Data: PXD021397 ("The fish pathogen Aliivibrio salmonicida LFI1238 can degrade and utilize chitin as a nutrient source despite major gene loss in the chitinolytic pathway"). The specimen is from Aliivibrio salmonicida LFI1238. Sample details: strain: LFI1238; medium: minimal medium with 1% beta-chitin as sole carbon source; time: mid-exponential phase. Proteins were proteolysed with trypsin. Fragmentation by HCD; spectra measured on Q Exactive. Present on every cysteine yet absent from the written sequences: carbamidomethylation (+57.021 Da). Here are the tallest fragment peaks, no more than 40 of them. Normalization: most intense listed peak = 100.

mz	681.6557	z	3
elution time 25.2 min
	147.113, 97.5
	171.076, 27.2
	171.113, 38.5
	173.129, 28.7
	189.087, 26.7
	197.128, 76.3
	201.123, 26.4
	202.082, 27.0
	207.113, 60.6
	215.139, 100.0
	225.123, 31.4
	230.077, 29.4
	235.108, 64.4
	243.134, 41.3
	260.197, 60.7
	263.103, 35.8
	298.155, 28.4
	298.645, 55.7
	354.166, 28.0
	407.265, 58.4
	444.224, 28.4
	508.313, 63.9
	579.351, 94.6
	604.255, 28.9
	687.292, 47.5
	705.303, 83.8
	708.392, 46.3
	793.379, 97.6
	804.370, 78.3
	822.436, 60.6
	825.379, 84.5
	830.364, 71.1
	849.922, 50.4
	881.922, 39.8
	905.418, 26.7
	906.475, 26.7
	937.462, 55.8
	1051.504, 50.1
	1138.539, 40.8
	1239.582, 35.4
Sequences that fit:
1. KWECTVTSNDNEATFIK [confident, 99%]
Molecular formula: C88H135N23O31S
Error: +1.8 ppm
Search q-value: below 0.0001
Source protein: Na(+)-translocating NADH-quinone reductase subunit F (nqrF, B6EIC8)
Organism: Aliivibrio salmonicida
Residues whose order the peaks leave open: K1-E3
What each peak is: y1+ 147.113, TS-H2O internal 171.076, TV-CO internal 173.129, TS internal 189.087, TV internal 201.123, SN internal 202.082, ND internal 230.077, y2+ 260.197, b2-NH3+ 298.155, y3+ 407.265, b3+ 444.224, y4+ 508.313, y5+ 579.351, b4+ 604.255, b5-H2O+ 687.292, b5+ 705.303, y6+ 708.392, b6+ 804.370, y7+ 822.436, b7+ 905.418, y8+ 937.462, y9+ 1051.504, y10+ 1138.539, y11+ 1239.582